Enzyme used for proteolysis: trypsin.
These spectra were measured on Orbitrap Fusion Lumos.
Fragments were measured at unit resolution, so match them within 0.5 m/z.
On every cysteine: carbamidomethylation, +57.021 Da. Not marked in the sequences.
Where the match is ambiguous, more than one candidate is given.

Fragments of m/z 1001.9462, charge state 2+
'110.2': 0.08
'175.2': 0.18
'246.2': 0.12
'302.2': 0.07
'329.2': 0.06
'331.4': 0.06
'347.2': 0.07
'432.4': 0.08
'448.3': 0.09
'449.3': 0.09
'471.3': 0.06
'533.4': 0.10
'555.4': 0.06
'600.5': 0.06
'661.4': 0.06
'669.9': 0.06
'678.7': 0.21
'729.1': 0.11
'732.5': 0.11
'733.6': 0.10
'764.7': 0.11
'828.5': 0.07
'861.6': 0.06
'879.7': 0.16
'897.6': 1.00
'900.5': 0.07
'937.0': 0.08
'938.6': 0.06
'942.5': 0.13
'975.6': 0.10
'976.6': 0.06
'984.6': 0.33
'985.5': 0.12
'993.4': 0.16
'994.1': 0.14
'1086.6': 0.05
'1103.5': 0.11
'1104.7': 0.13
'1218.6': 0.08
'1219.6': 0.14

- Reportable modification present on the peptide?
  No, there is none to report.

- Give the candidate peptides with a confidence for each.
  {"MNTEATHDQNEAQTTGVR": "secure"}

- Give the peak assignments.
  110.2: immonium H
175.2: y1+
246.2: b2+
329.2: b3-H2O+
331.4: y3+
347.2: b3+
432.4: y4+
448.3: a4+
533.4: y5+
661.4: y6+
678.7: y12++
729.1: y13++
732.5: y7+
764.7: y14++
861.6: y8+
879.7: y16++
900.5: b8+
975.6: y9+
976.6: y9+ iso1
1086.6: y10-NH3+
1103.5: y10+
1218.6: y11+

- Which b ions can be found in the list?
  b2, b3 and b8.